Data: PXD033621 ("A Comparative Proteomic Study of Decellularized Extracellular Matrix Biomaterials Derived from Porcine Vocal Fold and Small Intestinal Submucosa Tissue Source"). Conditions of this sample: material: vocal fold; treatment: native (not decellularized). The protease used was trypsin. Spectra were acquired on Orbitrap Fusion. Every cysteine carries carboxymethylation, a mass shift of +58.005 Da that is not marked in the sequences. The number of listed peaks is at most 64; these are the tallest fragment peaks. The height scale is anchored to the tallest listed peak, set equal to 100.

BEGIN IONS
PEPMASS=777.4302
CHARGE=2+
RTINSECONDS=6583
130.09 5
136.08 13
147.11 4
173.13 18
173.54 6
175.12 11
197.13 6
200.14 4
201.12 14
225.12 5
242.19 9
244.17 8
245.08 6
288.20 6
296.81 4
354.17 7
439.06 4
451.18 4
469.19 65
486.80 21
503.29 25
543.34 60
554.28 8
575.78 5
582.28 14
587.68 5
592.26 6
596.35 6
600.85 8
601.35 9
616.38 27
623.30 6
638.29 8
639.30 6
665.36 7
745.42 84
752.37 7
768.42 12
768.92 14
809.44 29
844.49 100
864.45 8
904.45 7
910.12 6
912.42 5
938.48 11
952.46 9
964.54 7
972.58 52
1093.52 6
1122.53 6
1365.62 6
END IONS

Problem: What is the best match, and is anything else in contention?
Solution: (-17.03)-QLEDLKVELSQLR 0.99

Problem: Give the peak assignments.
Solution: y1 at 175.12 | y2 at 288.20 | y4 at 503.29 | y5 at 616.38 | y6 at 745.42 | y7 at 844.49 | y8 at 972.58 | y8 2+ at 486.80 | y9 2+ at 543.34 | y10 2+ at 600.85 | b2 at 225.12 | b3 at 354.17 | b4 at 469.19 | b5 at 582.28 | b7 at 809.44 | b8 at 938.48 | b4-H2O at 451.18 | a2 at 197.13 | a5 at 554.28 | precursor-H2O 2+ at 768.42 | precursor-NH3 2+ at 768.92 | internal LS-CO at 173.13 | internal LS at 201.12 | internal LK at 242.19 | internal ED at 245.08 | y10 2+ iso1 at 601.35

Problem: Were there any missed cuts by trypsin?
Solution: 1 left uncut: after K6.